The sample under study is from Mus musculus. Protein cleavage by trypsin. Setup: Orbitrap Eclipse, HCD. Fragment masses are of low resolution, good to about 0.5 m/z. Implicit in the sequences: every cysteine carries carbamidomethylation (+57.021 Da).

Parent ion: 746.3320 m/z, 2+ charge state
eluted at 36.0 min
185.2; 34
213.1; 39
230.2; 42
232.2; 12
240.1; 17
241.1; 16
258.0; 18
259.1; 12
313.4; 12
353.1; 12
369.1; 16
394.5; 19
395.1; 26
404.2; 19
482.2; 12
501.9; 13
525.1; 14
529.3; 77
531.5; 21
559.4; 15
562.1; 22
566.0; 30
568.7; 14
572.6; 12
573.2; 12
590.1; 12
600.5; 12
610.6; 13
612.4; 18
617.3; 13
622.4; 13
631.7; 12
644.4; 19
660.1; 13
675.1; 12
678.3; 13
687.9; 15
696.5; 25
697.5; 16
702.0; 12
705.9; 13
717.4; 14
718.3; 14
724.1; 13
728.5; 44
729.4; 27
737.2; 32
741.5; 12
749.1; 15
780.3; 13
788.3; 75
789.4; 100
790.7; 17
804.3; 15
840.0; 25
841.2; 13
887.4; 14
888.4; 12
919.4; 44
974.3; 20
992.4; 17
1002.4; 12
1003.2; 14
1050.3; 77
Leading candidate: VLTQMDCDPEQR, very strong
PTMs: only the fixed ones | Formula: C59H98N18O23S2 | Monoisotopic mass: 1490.6494 Da | Precursor mass error: +0.1 ppm | From protein: Dystonin (Dst, Q91ZU6) | Precursor neutral mass: 1490.649 Da
Explained peaks: 529.3 (y4), 1050.3 (y8), 919.4 (y7), 213.1 (b2), 185.2 (a2), 737.2 (precursor-H2O²⁺), 644.4 (y5), 804.3 (y6), 573.2 (b5)